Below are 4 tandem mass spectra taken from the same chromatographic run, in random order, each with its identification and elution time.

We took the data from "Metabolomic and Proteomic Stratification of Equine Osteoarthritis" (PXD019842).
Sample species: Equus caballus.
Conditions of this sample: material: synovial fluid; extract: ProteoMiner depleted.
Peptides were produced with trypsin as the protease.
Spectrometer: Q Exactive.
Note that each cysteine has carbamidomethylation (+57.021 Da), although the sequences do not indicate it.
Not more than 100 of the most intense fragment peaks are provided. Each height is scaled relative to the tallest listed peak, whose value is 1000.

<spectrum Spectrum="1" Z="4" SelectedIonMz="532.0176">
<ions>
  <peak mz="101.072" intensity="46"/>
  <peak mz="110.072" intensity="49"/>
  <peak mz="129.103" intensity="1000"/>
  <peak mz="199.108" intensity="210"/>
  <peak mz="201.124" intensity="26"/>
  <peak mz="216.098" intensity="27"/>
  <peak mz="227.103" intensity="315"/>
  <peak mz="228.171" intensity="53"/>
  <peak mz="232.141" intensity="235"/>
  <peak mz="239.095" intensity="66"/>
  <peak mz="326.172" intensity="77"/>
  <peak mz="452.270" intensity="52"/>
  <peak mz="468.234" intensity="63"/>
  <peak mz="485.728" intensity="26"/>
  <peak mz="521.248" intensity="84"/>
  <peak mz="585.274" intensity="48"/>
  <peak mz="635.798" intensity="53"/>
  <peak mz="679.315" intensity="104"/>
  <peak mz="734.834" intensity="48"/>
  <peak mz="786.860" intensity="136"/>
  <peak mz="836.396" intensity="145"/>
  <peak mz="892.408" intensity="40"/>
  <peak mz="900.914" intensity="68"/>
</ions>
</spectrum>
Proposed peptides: {"VKPEVSQSTQAHESNRDGR": "very strong"}
Ions assigned: 101.072 imm Q, 110.072 imm H, 228.171 b2, 232.141 y2, 326.172 internal PEV, 485.728 y8++, 521.248 y9++, 585.274 y10++, 635.798 y11++, 679.315 y12++, 734.834 y13-NH3++, 786.860 y14++, 836.396 y15++, 892.408 y16-NH3++, 900.914 y16++
Elution time: 18.4 minutes

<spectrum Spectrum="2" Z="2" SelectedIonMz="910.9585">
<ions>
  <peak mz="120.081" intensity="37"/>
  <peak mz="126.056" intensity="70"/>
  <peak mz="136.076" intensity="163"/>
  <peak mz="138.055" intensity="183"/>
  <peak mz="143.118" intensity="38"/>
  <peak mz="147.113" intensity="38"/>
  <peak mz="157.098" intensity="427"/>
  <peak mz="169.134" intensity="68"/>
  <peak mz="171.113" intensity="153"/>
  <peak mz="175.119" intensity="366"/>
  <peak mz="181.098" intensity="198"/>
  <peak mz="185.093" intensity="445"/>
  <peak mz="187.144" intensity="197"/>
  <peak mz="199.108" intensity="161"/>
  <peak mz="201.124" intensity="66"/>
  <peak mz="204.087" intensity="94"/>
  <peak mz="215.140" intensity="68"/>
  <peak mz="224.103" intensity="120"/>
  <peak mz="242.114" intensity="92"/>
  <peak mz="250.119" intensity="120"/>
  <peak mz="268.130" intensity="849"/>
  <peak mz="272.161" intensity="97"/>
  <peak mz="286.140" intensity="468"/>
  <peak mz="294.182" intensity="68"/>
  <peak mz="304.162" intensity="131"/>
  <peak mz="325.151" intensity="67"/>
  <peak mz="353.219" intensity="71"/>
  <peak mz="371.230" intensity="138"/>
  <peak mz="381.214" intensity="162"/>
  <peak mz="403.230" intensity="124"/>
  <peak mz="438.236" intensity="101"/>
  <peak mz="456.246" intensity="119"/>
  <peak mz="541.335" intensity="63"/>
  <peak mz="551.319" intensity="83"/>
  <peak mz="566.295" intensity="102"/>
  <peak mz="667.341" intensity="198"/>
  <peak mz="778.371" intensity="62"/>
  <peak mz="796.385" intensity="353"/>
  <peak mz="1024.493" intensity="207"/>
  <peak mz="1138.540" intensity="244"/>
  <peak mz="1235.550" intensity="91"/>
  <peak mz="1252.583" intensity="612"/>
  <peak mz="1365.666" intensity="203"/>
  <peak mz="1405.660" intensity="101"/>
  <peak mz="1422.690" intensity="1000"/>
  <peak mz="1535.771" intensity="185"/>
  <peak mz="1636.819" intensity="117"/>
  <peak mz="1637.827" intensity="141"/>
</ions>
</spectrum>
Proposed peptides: {"SPTIGLNNLDETYVER": "very strong"}
Ions assigned: 136.076 imm Y, 143.118 internal IG-CO, 157.098 a2, 171.113 internal IG, 175.119 y1, 181.098 internal PT-H2O, 185.093 b2, 187.144 internal TI-CO, 199.108 internal PT, 215.140 internal TI, 268.130 b3-H2O, 272.161 internal TIG, 286.140 b3, 304.162 y2, 381.214 b4-H2O, 403.230 y3, 438.236 b5-H2O, 456.246 b5, 551.319 b6-H2O, 566.295 y4, 667.341 y5, 778.371 y6-H2O, 796.385 y6, 1024.493 y8, 1138.540 y9, 1235.550 y10-NH3, 1252.583 y10, 1365.666 y11, 1405.660 y12-NH3, 1422.690 y12, 1535.771 y13, 1636.819 y14, 1637.827 y14 isotope
Elution time: 54.9 minutes

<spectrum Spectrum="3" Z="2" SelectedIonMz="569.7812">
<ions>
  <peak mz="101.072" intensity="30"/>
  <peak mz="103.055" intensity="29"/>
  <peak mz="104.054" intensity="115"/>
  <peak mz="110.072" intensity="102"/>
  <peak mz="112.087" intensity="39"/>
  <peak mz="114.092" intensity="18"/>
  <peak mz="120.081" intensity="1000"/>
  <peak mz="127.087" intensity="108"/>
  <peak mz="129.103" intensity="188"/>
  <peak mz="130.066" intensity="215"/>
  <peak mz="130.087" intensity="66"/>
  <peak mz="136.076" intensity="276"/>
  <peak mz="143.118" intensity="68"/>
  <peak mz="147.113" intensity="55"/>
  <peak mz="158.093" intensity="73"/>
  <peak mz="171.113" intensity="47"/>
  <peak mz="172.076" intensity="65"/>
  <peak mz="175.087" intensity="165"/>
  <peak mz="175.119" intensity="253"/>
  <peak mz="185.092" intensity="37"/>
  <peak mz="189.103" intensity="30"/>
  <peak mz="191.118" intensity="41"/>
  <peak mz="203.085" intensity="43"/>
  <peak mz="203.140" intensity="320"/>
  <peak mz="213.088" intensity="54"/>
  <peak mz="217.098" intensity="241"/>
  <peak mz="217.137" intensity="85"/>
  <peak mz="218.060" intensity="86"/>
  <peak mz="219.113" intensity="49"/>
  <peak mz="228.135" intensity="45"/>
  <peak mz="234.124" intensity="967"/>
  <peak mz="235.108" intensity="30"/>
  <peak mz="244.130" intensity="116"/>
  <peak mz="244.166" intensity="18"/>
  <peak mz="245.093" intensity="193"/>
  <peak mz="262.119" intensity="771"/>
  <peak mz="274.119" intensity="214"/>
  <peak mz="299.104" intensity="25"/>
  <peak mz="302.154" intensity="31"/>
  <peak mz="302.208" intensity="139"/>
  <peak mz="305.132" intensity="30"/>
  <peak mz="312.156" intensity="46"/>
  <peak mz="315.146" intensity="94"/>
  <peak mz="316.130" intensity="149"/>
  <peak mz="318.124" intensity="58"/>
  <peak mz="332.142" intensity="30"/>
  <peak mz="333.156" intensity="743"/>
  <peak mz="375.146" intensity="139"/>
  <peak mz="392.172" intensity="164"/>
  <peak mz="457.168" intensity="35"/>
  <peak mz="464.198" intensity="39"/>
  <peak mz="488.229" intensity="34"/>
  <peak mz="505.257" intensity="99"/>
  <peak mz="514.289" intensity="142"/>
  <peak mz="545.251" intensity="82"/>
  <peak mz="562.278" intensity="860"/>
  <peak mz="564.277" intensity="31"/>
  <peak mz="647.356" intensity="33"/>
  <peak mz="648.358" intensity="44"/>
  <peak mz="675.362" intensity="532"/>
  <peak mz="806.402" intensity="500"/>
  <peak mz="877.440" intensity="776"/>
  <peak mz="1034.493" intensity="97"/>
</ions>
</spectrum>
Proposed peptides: {"NFAMIGLGCR": "very strong"}
Ions assigned: 104.054 imm M, 112.087 imm R-NH3, 120.081 imm F, 143.118 internal IG-CO, 158.093 y1-NH3, 171.113 internal IG, 175.119 y1, 191.118 internal FA-CO, 203.085 internal AM, 218.060 internal GC, 219.113 internal FA, 228.135 internal GLG, 234.124 a2, 245.093 b2-NH3, 262.119 b2, 302.154 internal MIG, 315.146 b3-H2O, 316.130 b3-NH3, 318.124 y2-NH3, 333.156 b3, 375.146 y3-NH3, 392.172 y3, 464.198 b4, 488.229 y4-NH3, 505.257 y4, 545.251 y5-NH3, 562.278 y5, 675.362 y6, 806.402 y7, 877.440 y8
Elution time: 54.0 minutes

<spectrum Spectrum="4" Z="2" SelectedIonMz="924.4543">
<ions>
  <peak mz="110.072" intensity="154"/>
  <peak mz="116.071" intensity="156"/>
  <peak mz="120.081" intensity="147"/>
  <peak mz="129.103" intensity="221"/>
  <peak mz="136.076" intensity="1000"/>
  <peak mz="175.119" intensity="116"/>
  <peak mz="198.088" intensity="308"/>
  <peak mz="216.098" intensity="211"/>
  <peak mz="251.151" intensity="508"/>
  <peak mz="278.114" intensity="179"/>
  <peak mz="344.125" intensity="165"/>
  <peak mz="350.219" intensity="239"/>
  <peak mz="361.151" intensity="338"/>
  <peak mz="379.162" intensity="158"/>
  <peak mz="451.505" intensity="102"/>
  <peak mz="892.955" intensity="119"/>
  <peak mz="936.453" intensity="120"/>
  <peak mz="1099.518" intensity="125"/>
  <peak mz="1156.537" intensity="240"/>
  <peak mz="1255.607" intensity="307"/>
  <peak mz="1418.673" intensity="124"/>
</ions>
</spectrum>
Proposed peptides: {"LHVTQQDNYGVYNTVP": "very strong"}
Ions assigned: 110.072 imm H, 116.071 y1, 136.076 imm Y, 198.088 internal NT-H2O, 216.098 internal NT, 251.151 b2, 278.114 internal NY, 350.219 b3, 361.151 internal YNT-H2O, 379.162 internal YNT, 936.453 b8, 1099.518 b9, 1156.537 b10, 1255.607 b11, 1418.673 b12
Elution time: 48.1 minutes